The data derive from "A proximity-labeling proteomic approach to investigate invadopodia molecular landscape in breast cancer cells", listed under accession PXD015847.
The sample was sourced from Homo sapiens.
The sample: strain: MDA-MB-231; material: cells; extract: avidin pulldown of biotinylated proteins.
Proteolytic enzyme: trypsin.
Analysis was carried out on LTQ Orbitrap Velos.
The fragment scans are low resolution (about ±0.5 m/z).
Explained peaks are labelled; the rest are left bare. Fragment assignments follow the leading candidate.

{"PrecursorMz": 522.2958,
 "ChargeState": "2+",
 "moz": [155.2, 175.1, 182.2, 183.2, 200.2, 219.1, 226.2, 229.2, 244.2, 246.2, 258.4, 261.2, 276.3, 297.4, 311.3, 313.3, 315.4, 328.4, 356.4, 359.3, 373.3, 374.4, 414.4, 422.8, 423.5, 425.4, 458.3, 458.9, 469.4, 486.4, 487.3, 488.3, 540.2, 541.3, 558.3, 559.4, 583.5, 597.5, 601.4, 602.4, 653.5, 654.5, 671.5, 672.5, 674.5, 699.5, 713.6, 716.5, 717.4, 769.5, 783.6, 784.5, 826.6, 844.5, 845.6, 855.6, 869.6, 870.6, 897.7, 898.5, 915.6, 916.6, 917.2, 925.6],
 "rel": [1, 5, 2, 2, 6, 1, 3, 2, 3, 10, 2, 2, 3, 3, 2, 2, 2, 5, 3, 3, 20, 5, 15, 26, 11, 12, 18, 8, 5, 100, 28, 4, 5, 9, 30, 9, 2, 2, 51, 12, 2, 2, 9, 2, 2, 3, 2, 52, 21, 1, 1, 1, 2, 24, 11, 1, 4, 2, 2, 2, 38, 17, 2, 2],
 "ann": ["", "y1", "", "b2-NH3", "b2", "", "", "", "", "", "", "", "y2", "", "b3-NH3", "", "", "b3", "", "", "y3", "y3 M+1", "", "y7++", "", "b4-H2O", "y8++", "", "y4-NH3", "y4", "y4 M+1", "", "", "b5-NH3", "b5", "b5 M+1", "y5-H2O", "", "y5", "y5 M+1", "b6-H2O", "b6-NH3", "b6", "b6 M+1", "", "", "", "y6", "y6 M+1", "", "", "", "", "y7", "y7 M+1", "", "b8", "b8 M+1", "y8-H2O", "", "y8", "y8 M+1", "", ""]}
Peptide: KAKDDLPTR (0.99)
Backbone bonds with an ion: 8 of 8; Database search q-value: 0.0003; Observed mass: 1042.577 Da